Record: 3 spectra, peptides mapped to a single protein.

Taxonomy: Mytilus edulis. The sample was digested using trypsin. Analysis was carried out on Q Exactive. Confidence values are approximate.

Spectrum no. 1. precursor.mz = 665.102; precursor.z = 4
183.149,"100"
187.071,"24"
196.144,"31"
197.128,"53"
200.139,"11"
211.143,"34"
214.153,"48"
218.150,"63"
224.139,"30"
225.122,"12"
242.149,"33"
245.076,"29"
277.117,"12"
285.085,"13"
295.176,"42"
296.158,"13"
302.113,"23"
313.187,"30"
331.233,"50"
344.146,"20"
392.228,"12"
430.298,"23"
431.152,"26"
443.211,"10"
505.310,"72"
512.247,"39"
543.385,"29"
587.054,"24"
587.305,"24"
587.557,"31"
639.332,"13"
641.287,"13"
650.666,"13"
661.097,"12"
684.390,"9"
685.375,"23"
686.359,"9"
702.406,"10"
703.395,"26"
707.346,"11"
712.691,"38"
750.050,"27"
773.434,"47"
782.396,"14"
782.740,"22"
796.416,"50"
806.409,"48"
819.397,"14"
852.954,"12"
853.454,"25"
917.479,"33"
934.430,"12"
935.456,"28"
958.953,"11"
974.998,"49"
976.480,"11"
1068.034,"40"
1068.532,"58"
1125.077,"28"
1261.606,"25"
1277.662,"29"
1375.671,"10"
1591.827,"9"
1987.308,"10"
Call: QLAPIWDELGEKFNDKDDIVIAK (confidence 0.99)
Ion assignments:
218.150 y(2)
331.233 y(3)
430.298 y(4)
543.385 y(5)
773.434 y(7)
1277.662 y(11)
639.332 y(11)(2+)
703.395 y(12)(2+)
1591.827 y(14)
796.416 y(14)(2+)
852.954 y(15)(2+)
917.479 y(16)(2+)
974.998 y(17)(2+)
1068.034 y(18)(2+)
750.050 y(19)(3+)
782.396 y(20)(3+)
587.054 y(20)(4+)
242.149 b(2)
313.187 b(3)
200.139 y(2)-H2O
224.139 b(2)-H2O
225.122 b(2)-NH3
295.176 b(3)-H2O
296.158 b(3)-NH3
392.228 b(4)-H2O
505.310 b(5)-H2O
806.409 b(7)-H2O
935.456 b(8)-H2O
214.153 a(2)
183.149 internal-PI-CO
187.071 internal-GE
211.143 internal-PI
245.076 internal-DE
302.113 internal-WD
344.146 internal-DDI
431.152 internal-WDE
443.211 internal-DDIV
512.247 internal-PIWD
641.287 internal-PIWDE
587.305 y(20)(4+) 13C
587.557 y(20)(4+) 13C2
1068.532 y(18)(2+) 13C

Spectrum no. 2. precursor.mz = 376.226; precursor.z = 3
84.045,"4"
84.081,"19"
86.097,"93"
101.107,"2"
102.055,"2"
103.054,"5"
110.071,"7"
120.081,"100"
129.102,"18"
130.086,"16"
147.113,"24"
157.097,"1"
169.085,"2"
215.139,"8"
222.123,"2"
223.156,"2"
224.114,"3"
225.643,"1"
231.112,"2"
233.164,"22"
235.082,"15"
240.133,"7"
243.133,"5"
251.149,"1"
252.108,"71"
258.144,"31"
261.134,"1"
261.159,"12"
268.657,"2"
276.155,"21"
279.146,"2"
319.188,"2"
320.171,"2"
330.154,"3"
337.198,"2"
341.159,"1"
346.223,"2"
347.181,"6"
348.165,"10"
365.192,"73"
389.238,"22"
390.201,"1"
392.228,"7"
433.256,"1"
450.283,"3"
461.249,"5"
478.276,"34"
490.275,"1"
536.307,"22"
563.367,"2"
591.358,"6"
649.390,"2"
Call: NHILLFLEK (confidence 0.99)
Ion assignments:
147.113 y(1)
276.155 y(2)
389.238 y(3)
536.307 y(4)
268.657 y(4)(2+)
649.390 y(5)
252.108 b(2)
365.192 b(3)
478.276 b(4)
591.358 b(5)
129.102 y(1)-H2O
130.086 y(1)-NH3
258.144 y(2)-H2O
235.082 b(2)-NH3
347.181 b(3)-H2O
348.165 b(3)-NH3
461.249 b(4)-NH3
224.114 a(2)
337.198 a(3)
450.283 a(4)
563.367 a(5)
215.139 internal-LE-CO
223.156 internal-HI-CO
233.164 internal-LF-CO
243.133 internal-LE
251.149 internal-HI
261.159 internal-LF
390.201 internal-FLE
84.045 imm(E-H2O)
84.081 imm(K-NH3)
86.097 imm(L/I)
101.107 imm(K)
102.055 imm(E)
110.071 imm(H)
120.081 imm(F)

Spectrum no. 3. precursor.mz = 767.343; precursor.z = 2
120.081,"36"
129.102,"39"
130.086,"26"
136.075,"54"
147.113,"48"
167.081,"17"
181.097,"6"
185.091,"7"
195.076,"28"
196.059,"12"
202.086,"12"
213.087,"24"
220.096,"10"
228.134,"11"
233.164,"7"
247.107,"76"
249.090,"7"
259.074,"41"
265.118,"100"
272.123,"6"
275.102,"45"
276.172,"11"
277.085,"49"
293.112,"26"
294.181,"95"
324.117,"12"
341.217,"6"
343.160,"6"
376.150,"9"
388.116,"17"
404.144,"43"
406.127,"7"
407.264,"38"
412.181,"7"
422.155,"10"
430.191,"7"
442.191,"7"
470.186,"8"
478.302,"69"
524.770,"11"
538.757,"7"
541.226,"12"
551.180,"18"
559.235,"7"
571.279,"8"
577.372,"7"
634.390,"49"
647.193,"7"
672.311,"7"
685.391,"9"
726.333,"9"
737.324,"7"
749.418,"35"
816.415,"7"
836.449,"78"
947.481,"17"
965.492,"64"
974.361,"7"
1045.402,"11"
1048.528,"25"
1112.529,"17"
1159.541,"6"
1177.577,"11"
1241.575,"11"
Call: EYEM[Oxidation]ESDGVALFK (confidence 0.99)
Ion assignments:
147.113 y(1)
294.181 y(2)
407.264 y(3)
478.302 y(4)
577.372 y(5)
634.390 y(6)
749.418 y(7)
836.449 y(8)
965.492 y(9)
1112.529 y(10)
1241.575 y(11)
293.112 b(2)
422.155 b(3)
129.102 y(1)-H2O
130.086 y(1)-NH3
276.172 y(2)-H2O
947.481 y(9)-H2O
1048.528 y(10)-CH4SO
1177.577 y(11)-CH4SO
275.102 b(2)-H2O
404.144 b(3)-H2O
551.180 b(4)-H2O
265.118 a(2)
228.134 internal-GVA
249.090 internal-EM[Oxidation]-CO
259.074 internal-EM[Oxidation]-H2O
272.123 internal-DGV
277.085 internal-EM[Oxidation]
341.217 internal-GVAL
343.160 internal-DGVA
388.116 internal-EM[Oxidation]E-H2O
406.127 internal-EM[Oxidation]E
120.081 imm(F)
136.075 imm(Y)

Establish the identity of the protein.
Protein disulfide-isomerase (MEDL_49254, A0A8S3TYR7).

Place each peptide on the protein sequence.
EYEMESDGVALFK (191-203), NHILLFLEK (251-259), QLAPIWDELGEKFNDKDDIVIAK (398-420).

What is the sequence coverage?
Sequence coverage is 9% (45 of 497 residues).